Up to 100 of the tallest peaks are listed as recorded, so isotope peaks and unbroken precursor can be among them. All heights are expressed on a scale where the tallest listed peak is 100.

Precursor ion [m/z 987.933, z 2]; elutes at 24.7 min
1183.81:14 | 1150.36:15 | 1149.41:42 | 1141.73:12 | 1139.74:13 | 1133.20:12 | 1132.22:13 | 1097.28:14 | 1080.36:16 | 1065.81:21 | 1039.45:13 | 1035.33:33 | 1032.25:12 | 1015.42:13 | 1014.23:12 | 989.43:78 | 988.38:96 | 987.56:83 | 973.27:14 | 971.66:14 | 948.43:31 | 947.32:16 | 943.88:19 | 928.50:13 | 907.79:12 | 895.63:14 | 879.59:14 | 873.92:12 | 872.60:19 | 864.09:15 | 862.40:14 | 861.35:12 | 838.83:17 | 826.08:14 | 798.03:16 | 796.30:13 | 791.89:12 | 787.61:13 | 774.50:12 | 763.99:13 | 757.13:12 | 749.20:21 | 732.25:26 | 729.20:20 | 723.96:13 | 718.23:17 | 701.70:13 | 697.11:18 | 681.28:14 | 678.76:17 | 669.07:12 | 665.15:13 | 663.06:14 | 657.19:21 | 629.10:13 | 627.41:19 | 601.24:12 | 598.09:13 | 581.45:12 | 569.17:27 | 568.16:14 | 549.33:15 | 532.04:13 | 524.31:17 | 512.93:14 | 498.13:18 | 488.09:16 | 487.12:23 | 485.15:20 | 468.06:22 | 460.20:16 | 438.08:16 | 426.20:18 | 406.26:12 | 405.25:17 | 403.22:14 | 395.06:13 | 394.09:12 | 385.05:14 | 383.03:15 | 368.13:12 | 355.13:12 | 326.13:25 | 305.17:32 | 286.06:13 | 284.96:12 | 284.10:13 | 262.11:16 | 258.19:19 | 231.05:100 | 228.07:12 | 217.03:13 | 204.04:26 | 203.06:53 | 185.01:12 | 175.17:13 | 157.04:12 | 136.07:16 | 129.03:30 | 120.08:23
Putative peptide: TELGDFYNSSEYTYTGK
Est. probability: 99%
Chemical formula: C88H123N19O33
Bond coverage: 11 of 16
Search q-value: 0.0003
From protein: Protein split ends (spen, Q8SX83)
Location: 2645-2661
Residues whose order the peaks leave open: T1-E2, L3-F6, G16-K17
Annotated peaks: immonium F at 120.08 | y1-H2O at 129.03 | immonium Y at 136.07 | a2 at 203.06 | y2 at 204.04 | b2 at 231.05 | y3 at 305.17 | b3-H2O at 326.13 | b4-H2O at 383.03 | y4 at 468.06 | b5-H2O at 498.13 | y5 at 569.17 | b6 at 663.06 | y6 at 732.25 | y7 at 861.35 | y8 at 948.43 | y9 at 1035.33 | y10 at 1149.41 | y10 13C at 1150.36

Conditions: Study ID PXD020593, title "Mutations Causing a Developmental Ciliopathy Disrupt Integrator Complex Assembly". The study covers Drosophila melanogaster and Homo sapiens. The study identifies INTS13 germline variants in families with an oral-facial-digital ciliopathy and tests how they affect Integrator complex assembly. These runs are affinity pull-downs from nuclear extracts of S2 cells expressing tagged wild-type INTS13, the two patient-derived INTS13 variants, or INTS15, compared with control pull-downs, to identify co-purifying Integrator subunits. Nuclear extracts, anti-FLAG agarose immunoprecipitation, S-Trap digestion with trypsin; nanoLC-MS/MS on C18 PepMap column, Orbitrap Fusion, positive mode top-speed DDA with ion-trap CID MS/MS, label free. Digestion: trypsin. Run on Orbitrap Fusion. Fragment tolerance: 0.5 m/z.